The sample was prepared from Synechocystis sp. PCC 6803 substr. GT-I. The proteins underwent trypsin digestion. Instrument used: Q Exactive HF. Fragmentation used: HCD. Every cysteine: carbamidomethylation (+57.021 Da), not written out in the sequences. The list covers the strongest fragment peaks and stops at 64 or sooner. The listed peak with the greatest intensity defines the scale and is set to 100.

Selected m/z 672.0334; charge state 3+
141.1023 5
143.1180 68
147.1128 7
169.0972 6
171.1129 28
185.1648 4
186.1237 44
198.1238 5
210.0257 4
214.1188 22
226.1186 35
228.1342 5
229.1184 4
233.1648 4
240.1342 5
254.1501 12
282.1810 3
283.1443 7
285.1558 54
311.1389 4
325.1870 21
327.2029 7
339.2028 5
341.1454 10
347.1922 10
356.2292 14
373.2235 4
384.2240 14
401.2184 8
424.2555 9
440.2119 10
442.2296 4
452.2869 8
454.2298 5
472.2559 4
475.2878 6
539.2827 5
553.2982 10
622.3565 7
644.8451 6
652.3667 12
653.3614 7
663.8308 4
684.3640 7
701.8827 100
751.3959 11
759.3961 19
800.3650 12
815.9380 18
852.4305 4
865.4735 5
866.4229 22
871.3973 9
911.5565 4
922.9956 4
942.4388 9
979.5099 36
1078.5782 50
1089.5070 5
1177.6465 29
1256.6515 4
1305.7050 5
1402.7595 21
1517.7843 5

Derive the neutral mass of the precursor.
(m/z − 1.00728) × 3 = 2013.078 Da.

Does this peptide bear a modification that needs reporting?
No, none.

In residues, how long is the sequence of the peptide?
18 amino acid residues.

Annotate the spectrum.
y1 = 147.11, y3 = 347.19, y4 = 475.29, y5 = 622.36, y6 = 751.40, y7 = 866.42, y8 = 979.51, y9 = 1078.58, y10 = 1177.65, y11 = 1305.71, y11²⁺ = 653.36, y12 = 1402.76, y12²⁺ = 701.88, y13 = 1517.78, y13²⁺ = 759.40, y14²⁺ = 815.94, y15²⁺ = 865.47, b2 = 171.11, b3 = 285.16, b4 = 384.22, y11-NH3²⁺ = 644.85, a2 = 143.12, a4 = 356.23, int NV-CO = 186.12, int PQ-CO = 198.12, int NV = 214.12, int PQ = 226.12, int LN = 228.13, int LD = 229.12, int PQV = 325.19, int LNV = 327.20, int DPQ = 341.15, int PQVV = 424.26, int DPQV = 440.21, int NVLD = 442.23, int LDPQ = 454.23, int PQVVLD = 652.37

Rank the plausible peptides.
GLNVLDPQVVLDEFKAEK 0.99

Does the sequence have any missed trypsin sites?
Missed cleavages: 1; C-terminal to K15.